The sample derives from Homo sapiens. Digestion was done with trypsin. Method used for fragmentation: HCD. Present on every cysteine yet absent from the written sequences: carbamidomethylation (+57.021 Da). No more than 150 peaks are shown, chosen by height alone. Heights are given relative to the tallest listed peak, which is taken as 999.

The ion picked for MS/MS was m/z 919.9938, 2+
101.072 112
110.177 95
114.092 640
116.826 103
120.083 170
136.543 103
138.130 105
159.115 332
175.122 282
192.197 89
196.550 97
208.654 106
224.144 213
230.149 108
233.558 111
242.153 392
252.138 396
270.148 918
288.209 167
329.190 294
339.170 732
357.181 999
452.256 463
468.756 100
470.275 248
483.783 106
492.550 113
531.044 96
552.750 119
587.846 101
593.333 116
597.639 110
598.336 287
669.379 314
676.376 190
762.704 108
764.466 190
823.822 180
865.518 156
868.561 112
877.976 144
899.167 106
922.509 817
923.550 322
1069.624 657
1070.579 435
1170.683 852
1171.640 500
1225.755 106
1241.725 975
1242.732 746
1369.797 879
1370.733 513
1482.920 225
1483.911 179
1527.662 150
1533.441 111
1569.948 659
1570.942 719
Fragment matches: 175.12 (y1); 922.51 (y8); 270.15 (b2); 357.18 (b3); 252.14 (b2-18); 339.17 (b3-18); 452.26 (b4-18); 114.09 (a1); 242.15 (a2); 101.07 (immonium Q); 120.08 (immonium F)
Peptide: [Acetyl]-VQSLQATFGTFESILR - 90%
Chemical formula: C83H131N21O26; Monoisotopic mass: 1837.9574 Da; Precursor mass error: +8.5 ppm; Backbone bonds with an ion: 4 of 15; Protein: Cytoskeleton-associated protein 4 (CKAP4, Q07065); Position in protein: 162-177; Neutral mass: 1837.973 Da; Residues whose order the peaks leave open: V1-Q2, L4-F8, G9-L15